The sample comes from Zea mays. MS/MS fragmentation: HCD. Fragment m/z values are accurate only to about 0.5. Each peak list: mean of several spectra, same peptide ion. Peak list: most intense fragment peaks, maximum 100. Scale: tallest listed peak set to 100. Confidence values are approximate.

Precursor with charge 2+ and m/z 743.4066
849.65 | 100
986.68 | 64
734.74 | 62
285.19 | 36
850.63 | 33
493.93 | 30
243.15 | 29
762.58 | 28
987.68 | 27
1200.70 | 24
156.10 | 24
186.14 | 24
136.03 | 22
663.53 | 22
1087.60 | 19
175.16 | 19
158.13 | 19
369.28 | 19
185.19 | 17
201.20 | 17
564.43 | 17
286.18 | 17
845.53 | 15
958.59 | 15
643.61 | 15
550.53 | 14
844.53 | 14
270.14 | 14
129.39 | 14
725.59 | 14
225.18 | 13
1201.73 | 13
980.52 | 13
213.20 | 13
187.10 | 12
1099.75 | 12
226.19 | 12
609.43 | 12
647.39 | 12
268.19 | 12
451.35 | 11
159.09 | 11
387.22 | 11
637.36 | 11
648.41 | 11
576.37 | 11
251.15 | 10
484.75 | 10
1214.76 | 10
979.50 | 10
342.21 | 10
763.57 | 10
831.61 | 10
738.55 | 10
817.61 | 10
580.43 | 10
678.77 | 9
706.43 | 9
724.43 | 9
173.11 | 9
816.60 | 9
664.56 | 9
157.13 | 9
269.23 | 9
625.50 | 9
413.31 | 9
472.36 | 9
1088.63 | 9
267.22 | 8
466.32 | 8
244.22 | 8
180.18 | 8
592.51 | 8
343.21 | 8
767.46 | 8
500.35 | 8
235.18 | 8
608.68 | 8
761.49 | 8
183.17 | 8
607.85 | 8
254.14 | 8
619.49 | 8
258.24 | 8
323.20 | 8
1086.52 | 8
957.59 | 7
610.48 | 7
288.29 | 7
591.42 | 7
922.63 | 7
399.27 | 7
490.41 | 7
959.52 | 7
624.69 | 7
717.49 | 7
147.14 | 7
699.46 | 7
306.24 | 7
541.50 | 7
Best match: EAADLHSVVLYLR (secure)
Modifications: none | Molecular formula: C67H108N18O20 | Calculated mass: 1484.7987 Da | Intensity explained: 48%
Marked peaks: 175.16: y1, 288.29: y2, 451.35: y3, 564.43: y4, 663.53: y5, 762.58: y6, 849.65: y7, 986.68: y8, 493.93: y8++, 1099.75: y9, 550.53: y9++, 1214.76: y10, 607.85: y10++, 643.61: y11++, 201.20: b2, 387.22: b4, 500.35: b5, 637.36: b6, 724.43: b7, 922.63: b9, 831.61: y7-H2O, 541.50: y9-H2O++, 183.17: b2-H2O, 254.14: b3-H2O, 369.28: b4-H2O, 619.49: b6-H2O, 706.43: b7-H2O, 173.11: a2, 472.36: a5, 609.43: a6, 734.74: precursor-H2O++, 136.03: immonium Y, 664.56: y5 13C, 763.57: y6 13C, 850.63: y7 13C, 987.68: y8 13C